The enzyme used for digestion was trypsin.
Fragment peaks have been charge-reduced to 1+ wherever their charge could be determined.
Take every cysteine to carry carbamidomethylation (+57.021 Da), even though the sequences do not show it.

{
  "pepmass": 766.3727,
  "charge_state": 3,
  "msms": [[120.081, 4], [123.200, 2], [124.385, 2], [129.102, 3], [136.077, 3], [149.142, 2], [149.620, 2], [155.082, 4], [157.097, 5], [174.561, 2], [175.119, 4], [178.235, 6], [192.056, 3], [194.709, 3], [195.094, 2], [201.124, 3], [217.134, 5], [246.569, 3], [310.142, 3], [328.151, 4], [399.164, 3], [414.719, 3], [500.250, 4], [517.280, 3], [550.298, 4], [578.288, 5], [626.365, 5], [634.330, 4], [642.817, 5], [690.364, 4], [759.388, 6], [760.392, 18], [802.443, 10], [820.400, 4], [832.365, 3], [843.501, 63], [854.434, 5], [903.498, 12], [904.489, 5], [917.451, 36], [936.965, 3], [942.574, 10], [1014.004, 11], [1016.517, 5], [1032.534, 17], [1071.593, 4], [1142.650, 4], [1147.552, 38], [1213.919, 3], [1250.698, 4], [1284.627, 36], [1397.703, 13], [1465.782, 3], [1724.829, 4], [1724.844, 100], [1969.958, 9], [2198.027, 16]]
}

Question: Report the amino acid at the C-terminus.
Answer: It is arginine (R).

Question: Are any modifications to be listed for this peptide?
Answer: No, there is none to report.

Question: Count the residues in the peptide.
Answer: Number of residues: 21.

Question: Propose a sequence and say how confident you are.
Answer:
* VGDGPFPTELHDETGSLLQER [0.99]

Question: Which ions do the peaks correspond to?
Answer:
120.081,immonium F
129.102,a2+
155.082,int. GP
157.097,b2+
175.119,y1+
201.124,int. SL
310.142,int. PTE-H2O
328.151,int. PTE
642.817,y11++
802.443,y7+
903.498,y8+
1032.534,y9+
1147.552,y10+
1284.627,y11+
1397.703,y12+
1724.844,y15+
2198.027,y20+

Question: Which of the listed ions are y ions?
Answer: y1, y7, y8, y9, y10, y11, y12, y15 and y20.

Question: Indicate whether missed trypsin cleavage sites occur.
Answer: No.

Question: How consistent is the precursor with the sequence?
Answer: The calculated m/z equals 766.3730; accordingly, the error equals -0.4 ppm.